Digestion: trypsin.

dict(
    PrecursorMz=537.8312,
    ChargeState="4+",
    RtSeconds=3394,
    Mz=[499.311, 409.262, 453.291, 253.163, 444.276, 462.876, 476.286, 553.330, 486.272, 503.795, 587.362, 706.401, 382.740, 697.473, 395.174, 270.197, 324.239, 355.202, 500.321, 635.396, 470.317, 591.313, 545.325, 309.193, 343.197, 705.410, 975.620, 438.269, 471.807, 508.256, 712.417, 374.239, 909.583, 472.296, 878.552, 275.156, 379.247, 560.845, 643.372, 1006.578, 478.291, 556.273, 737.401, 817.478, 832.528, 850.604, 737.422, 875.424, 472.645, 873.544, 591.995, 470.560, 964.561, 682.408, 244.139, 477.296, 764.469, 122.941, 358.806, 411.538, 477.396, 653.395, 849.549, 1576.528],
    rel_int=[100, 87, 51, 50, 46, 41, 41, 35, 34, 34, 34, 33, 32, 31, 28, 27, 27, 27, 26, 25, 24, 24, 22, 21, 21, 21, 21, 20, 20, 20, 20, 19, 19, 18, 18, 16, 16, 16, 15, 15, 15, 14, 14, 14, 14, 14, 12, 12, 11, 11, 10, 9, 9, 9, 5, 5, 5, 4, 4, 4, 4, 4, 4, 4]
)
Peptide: RLVEHKKDVIILLDSITR (fairly high, 90%)
Modifications: none
Calculated monoisotopic mass: 2147.2790 Da
Intensity explained: 22%
Cleavages seen: 7 of 17
Order not fixed by the main ion series: R1-L2, V3-D8, I16-R18
Assigned peaks: b2-NH3 (253.163), y4 (476.286), b9²⁺ (553.330), b8²⁺ (503.795), b15³⁺ (587.362), b2 (270.197), y5 (591.313), KDV internal (343.197), b8 (1006.578), y7 (817.478), b7-H2O (873.544)